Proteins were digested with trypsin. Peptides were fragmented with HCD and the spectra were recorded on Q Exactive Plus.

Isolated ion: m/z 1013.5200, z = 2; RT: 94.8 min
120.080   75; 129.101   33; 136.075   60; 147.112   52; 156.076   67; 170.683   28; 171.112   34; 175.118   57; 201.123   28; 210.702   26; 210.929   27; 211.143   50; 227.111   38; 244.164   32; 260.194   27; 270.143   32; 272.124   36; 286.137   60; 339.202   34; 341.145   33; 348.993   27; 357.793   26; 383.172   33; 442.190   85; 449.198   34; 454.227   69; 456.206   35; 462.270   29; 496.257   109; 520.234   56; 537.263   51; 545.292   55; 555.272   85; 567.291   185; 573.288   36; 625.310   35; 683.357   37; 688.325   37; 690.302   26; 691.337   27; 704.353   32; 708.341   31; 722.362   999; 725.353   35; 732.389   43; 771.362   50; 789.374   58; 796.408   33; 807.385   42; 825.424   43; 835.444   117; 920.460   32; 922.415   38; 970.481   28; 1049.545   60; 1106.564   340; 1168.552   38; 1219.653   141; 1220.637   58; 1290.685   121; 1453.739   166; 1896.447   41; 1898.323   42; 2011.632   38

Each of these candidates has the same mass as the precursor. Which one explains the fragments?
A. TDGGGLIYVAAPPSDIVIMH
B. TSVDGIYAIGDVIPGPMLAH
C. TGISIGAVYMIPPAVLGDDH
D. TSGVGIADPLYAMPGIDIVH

Answer: B
b and y ion matches: 1 for A, 13 for B, 2 for C and 1 for D.

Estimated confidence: 99%
Annotated peaks:
| m/z | ion |
|---|---|
| 136.075 | Y immonium |
| 156.076 | y1 |
| 171.112 | internal GI |
| 211.143 | internal IP |
| 227.111 | y2 |
| 270.143 | b3-H2O |
| 272.124 | internal VDG |
| 286.137 | internal DGI |
| 383.172 | internal PGPM |
| 442.190 | b5-H2O |
| 449.198 | internal DGIY |
| 496.257 | internal PGPML |
| 545.292 | a6 |
| 555.272 | b6-H2O |
| 567.291 | internal PGPMLA |
| 573.288 | b6 |
| 625.310 | y6 |
| 722.362 | y7 |
| 789.374 | b8-H2O |
| 807.385 | b8 |
| 835.444 | y8 |
| 920.460 | b9 |
| 1049.545 | y10 |
| 1106.564 | y11 |
| 1219.653 | y12 |
| 1290.685 | y13 |
| 1453.739 | y14 |